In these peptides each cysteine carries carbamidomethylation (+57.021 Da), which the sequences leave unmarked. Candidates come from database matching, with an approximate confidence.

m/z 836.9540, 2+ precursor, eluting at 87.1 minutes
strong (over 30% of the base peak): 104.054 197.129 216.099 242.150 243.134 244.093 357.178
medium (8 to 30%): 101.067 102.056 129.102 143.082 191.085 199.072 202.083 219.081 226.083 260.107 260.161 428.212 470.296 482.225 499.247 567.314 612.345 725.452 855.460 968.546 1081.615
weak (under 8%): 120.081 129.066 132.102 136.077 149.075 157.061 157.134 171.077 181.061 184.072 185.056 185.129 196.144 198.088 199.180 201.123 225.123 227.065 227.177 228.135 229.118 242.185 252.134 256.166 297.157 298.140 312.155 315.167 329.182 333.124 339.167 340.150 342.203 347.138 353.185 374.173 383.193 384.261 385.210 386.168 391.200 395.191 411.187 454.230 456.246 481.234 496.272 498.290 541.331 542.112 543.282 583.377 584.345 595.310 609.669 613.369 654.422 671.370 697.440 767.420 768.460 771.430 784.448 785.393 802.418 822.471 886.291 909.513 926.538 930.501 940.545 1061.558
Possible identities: {"NELAALKDLLNSMQI": "99%"}
Modifications: none | Calculated mass: 1671.8866 Da | Explained intensity: 77% | Bond coverage: 11 of 14 | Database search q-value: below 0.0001 | Neutral mass: 1671.893 Da | Stretches of unproven order: N1-E2, K7-D8, N11-S12
Explained peaks: imm(E) = 102.056 | imm(M) = 104.054 | y1 = 132.102 | internal AA = 143.082 | internal LA-CO = 157.134 | internal NS-H2O = 184.072 | internal LA = 185.129 | internal SM-CO = 191.085 | internal LL-CO = 199.180 | internal DL-CO = 201.123 | internal NS = 202.083 | a2 = 216.099 | internal SM = 219.081 | b2-H2O = 226.083 | b2-NH3 = 227.065 | internal LL = 227.177 | internal LN = 228.135 | internal DL = 229.118 | y2-H2O = 242.150 | internal LK = 242.185 | y2-NH3 = 243.134 | b2 = 244.093 | internal LAA = 256.166 | internal MQ = 260.107 | y2 = 260.161 | internal LNS-H2O = 297.157 | internal LNS = 315.167 | a3 = 329.182 | internal NSM = 333.124 | b3-H2O = 339.167 | b3-NH3 = 340.150 | internal DLL = 342.203 | internal SMQ = 347.138 | b3 = 357.178 | y3-NH3 = 374.173 | internal AALK = 384.261 | internal ELAA = 385.210 | y3 = 391.200 | b4-NH3 = 411.187 | b4 = 428.212 | internal DLLN = 456.246 | internal LKDL = 470.296 | b5-H2O = 481.234 | b5-NH3 = 482.225 | b5 = 499.247 | a6 = 584.345 | b6-NH3 = 595.310 | b6 = 612.345 | y14-NH3++ = 771.430 | b8 = 855.460 | a9 = 940.545 | b9 = 968.546 | y9 = 1061.558 | b10 = 1081.615

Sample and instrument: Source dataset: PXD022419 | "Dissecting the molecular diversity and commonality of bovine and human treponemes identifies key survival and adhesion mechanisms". The sample was digested using trypsin. These spectra were measured on Q Exactive.